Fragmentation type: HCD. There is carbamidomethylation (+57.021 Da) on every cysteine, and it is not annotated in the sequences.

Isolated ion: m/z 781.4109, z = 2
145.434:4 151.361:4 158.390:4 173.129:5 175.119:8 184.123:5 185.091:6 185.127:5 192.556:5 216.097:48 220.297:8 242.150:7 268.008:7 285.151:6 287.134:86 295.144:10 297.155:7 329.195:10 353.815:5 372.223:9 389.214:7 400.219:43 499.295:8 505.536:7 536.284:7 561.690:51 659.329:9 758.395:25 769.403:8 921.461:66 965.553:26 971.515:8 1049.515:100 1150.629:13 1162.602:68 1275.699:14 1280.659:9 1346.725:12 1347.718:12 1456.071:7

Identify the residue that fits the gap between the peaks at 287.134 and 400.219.
The two peaks differ by 113.085; this matches leucine or isoleucine (L/I), residue mass 113.084.

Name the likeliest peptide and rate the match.
SQALIQYVCGLGPR
Confidence: near certain, 99%

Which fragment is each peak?
| m/z | ion |
|---|---|
| 175.119 | y1 |
| 185.127 | internal AL |
| 216.097 | b2 |
| 242.150 | internal IQ |
| 287.134 | b3 |
| 329.195 | y3 |
| 372.223 | a4 |
| 400.219 | b4 |
| 499.295 | y5 |
| 659.329 | y6 |
| 758.395 | y7 |
| 921.461 | y8 |
| 1049.515 | y9 |
| 1162.602 | y10 |
| 1275.699 | y11 |
| 1346.725 | y12 |
| 1347.718 | y12+i |

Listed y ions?
y1, y3, y5, y6, y7, y8, y9, y10, y11 and y12.

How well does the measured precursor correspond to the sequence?
m/z (calc) = 781.4114; error = -0.6 ppm.

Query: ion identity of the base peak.
The peak at m/z 1049.515 is the ion y9, which here means the last 9 residues (QYVCGLGPR), charge 1+.

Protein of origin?
Transcription elongation factor SPT6 (SUPT6H, Q7KZ85), residues 982 to 995.